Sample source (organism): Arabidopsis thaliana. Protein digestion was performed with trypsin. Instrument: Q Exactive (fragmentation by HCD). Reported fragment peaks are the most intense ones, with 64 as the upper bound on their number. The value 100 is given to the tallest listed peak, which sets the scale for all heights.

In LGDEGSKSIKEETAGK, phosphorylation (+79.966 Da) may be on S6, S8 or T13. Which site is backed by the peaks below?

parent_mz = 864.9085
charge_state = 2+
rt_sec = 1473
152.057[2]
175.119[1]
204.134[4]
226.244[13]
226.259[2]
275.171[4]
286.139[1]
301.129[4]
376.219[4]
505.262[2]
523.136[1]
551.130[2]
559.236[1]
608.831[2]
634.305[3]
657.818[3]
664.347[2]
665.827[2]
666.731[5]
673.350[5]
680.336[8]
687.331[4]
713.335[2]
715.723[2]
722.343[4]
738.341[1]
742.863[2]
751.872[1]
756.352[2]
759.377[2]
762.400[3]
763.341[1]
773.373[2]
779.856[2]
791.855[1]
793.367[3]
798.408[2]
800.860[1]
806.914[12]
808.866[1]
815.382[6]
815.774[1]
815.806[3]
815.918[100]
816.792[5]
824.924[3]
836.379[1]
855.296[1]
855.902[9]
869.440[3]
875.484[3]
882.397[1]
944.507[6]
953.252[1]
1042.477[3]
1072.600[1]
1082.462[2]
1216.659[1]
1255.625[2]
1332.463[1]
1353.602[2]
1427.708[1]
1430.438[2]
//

S8, not S6, is consistent with b6+ at 559.236, b7+ at 687.331 and y9+ at 1042.477. A modification at S8 accounts for y4+ at 376.219, y6+ at 634.305 and y7+ at 762.400, whereas one at T13 does not. The modification is placed on S8, which gives LGDEGSKS[+79.9663]IKEETAGK.

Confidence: 99%
Marked peaks:
204.134  y2+
275.171  y3+
376.219  y4+
505.262  y5+
634.305  y6+
762.400  y7+
875.484  y8+
1042.477  y9+
657.818  y12++
722.343  y13++
779.856  y14++
286.139  b3+
559.236  b6+
687.331  b7+
1353.602  b12+
763.341  b14++
791.855  b15++
944.507  y9-H3PO4+
1072.600  y10-H3PO4+
1216.659  y12-H3PO4+
608.831  y12-H3PO4++
673.350  y13-H3PO4++
713.335  y13-H2O++
759.377  y15-H3PO4++
756.352  b8-H3PO4+
869.440  b9-H3PO4+
1255.625  b12-H3PO4+
1427.708  b14-H3PO4+
742.863  b15-H3PO4++
815.918  p-H3PO4++
855.902  p-H2O++